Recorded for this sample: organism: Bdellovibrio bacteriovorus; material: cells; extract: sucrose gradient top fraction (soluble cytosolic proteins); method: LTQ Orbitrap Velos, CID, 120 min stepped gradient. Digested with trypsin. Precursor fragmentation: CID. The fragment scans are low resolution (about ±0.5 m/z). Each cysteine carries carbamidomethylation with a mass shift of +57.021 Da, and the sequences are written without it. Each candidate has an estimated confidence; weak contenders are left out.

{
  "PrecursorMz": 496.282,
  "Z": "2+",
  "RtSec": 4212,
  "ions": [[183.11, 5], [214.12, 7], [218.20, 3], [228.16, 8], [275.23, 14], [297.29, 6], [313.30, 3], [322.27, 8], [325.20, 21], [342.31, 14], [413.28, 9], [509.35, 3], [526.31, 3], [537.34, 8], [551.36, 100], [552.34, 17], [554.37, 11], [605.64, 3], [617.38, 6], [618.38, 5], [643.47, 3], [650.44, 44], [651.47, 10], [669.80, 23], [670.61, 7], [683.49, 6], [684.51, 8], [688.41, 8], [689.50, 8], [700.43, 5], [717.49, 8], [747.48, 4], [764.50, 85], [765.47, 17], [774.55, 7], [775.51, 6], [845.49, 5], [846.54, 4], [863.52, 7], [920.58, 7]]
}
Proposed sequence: AGVNVLYGAK (prob. 0.99)
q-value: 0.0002
Species: Bdellovibrio bacteriovorus
Explained peaks: 218.20: y2, 228.16: b3, 275.23: y3, 325.20: b4-NH3, 342.31: b4, 413.28: a5, 537.34: b6-NH3, 551.36: y5, 552.34: y5 M+1, 554.37: b6, 650.44: y6, 651.47: y6 M+1, 689.50: a7, 700.43: b7-NH3, 717.49: b7, 747.48: y7-NH3, 764.50: y7, 765.47: y7 M+1, 774.55: b8, 845.49: b9, 863.52: y8, 920.58: y9